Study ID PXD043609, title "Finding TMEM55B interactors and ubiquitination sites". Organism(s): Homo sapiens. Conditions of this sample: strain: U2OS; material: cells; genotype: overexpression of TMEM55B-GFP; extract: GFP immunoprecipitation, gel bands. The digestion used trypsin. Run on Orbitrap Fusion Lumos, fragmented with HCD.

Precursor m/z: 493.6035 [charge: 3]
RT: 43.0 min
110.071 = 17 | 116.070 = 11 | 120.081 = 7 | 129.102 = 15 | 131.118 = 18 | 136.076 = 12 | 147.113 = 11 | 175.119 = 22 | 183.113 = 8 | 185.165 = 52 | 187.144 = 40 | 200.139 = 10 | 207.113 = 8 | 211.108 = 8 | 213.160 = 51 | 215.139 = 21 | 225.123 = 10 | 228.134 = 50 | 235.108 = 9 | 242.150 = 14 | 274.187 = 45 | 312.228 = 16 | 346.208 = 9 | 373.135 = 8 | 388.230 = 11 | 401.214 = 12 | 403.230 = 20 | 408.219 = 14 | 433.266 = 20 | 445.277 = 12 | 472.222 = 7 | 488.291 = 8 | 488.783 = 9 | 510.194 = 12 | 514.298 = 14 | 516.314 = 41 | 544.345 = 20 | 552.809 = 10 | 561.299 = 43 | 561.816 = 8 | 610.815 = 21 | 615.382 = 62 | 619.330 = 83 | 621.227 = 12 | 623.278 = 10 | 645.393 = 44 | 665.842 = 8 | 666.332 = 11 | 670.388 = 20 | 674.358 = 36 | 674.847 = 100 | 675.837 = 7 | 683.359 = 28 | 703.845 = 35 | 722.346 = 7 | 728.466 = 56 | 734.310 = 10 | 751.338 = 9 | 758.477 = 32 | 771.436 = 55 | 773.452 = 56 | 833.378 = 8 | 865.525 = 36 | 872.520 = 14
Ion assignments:
  110.071 imm H
  175.119 y1
  185.165 internal LV-CO
  213.160 internal LV
  225.123 b2-NH3
  242.150 b2
  274.187 y2
  373.135 internal QDE
  403.230 y3
  433.266 y7²⁺
  488.291 y8-H2O²⁺
  488.783 y8-NH3²⁺
  510.194 internal DEQH
  516.314 y4
  552.809 y9-H2O²⁺
  561.816 y9²⁺
  610.815 y10-NH3²⁺
  615.382 y5
  619.330 y10²⁺
  674.358 y11-H2O²⁺
  674.847 y11-NH3²⁺
  683.359 y11²⁺
  728.466 y6
  734.310 b6-NH3
  751.338 b6
  865.525 y7
Top hit: IQDEQHLVIEVR 99%
Modified residues: none | Mass error: -0.1 ppm | Share of listed intensity explained: 53% | Backbone bonds with an ion: 10 of 11 | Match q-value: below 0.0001 | Protein's organism: Homo sapiens